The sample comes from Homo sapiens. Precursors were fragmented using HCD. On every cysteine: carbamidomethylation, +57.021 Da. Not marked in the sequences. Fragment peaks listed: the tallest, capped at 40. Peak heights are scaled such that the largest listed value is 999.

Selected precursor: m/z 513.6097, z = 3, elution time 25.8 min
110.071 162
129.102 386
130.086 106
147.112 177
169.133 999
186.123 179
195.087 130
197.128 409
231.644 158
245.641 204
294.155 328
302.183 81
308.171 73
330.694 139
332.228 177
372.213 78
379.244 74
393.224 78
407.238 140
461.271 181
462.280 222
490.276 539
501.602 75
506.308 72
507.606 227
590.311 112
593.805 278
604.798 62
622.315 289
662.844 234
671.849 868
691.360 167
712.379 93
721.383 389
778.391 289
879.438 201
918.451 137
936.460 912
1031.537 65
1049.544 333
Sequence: PVVGHLGTSTEEGKK (99%)
Mods: none
Monoisotopic mass: 1537.8100 Da
Precursor error: -1.8 ppm
Share of listed intensity explained: 96%
Cleavages seen: 13 of 14
Source protein: tRNA (guanine-N(7)-)-methyltransferase (METTL1, Q9UBP6)
Observed mass: 1537.807 Da
Marked peaks: 169.133 is a2+, 936.460 is y9+, 671.849 is y13++, 490.276 is b5+, 197.128 is b2+, 721.383 is y14++, 129.102 is y1-H2O+, 1049.544 is y10+, 294.155 is int(VGH), 622.315 is y12++, 778.391 is y7+, 593.805 is y11++, 662.844 is y13-H2O++, 507.606 is precursor-H2O+++, 462.280 is a5+, 245.641 is b5++, 879.438 is y8+, 461.271 is y4+, 186.123 is int(GK), 332.228 is y3+, 147.112 is y1+, 691.360 is y6+, 110.071 is Imm-H, 407.238 is int(VGHL), 330.694 is b7++, 918.451 is y9-H2O+, 195.087 is int(GH), 590.311 is y5+, 130.086 is y1-NH3+, 712.379 is y14-H2O++, 302.183 is b6++, 372.213 is b8-H2O++, 393.224 is int(VVGH), 308.171 is int(GHL), 1031.537 is y10-H2O+